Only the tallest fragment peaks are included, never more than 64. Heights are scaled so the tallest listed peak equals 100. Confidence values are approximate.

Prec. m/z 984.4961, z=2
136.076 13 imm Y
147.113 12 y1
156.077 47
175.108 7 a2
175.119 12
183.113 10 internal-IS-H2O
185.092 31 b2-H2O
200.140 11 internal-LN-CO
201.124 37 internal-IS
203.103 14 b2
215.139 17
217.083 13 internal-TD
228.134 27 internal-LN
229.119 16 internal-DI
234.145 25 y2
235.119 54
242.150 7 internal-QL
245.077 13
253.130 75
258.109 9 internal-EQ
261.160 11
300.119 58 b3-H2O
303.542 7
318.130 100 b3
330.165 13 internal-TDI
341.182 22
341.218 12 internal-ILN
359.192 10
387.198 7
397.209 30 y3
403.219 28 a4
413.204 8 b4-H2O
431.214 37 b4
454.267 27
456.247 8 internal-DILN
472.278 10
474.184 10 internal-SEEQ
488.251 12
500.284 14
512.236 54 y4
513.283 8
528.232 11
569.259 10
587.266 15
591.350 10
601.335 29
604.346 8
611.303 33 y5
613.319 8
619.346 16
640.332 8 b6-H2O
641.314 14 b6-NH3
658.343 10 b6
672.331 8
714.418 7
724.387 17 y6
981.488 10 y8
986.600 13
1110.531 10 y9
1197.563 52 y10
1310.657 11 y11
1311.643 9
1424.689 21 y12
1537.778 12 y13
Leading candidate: TTDILNISEEQLVDYSK 0.99
Modifications: none; Chemical formula: C85H138N20O33; Monoisotopic mass: 1966.9735 Da; Order taken from the database: E10-Q11

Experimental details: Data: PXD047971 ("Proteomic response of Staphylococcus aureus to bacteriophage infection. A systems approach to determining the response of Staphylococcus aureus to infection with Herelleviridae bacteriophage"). The sample comes from Staphylococcus aureus. Sample details: strain: SA191REV (sequence type 239); material: cells; medium: LB. The proteins were cleaved with trypsin. For these measurements the instrument was Q Exactive HF.